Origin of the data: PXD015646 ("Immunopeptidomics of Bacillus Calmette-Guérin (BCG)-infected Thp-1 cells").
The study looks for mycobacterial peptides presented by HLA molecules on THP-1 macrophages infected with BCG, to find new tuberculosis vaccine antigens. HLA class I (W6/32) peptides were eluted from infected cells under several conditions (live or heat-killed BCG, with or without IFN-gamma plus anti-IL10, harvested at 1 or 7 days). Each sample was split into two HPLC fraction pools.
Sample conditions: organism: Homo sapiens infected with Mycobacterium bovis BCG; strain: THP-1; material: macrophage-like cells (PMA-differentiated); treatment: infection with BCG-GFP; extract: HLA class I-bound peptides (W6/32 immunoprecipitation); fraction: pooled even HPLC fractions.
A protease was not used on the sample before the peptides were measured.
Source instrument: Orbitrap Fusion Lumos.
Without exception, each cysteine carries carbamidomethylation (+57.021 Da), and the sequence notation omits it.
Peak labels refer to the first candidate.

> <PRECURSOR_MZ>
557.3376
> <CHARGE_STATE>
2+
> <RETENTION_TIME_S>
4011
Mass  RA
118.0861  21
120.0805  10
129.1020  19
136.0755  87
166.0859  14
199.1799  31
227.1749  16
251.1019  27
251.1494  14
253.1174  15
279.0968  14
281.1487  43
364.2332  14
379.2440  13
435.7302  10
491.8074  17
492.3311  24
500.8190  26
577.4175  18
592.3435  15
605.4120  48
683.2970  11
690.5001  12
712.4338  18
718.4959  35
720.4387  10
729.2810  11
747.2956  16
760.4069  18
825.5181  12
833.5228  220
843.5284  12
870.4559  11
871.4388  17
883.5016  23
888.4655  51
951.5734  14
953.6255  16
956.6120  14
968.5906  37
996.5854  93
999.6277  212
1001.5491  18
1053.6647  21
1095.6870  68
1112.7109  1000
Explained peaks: y1 at 118.0861 | y2 at 281.1487 | b3 at 379.2440 | b4 at 492.3311 | b5 at 605.4120 | b6 at 718.4959 | b7 at 833.5228 | b8 at 996.5854 | a5 at 577.4175 | a6 at 690.5001 | a8 at 968.5906 | internal LHL at 364.2332 | imm Y at 136.0755
Matches: {"KLHLILDYV": "98%"}
Modified residues: none | Chemical formula: C54H88N12O13 | Error: +1.1 ppm | Intensity explained: 27% | Cleavages seen: 6 of 8 | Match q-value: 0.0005 | Source protein: Ribosomal protein S6 kinase alpha-4 (RPS6KA4, O75676) | Stretches of unproven order: K1-H3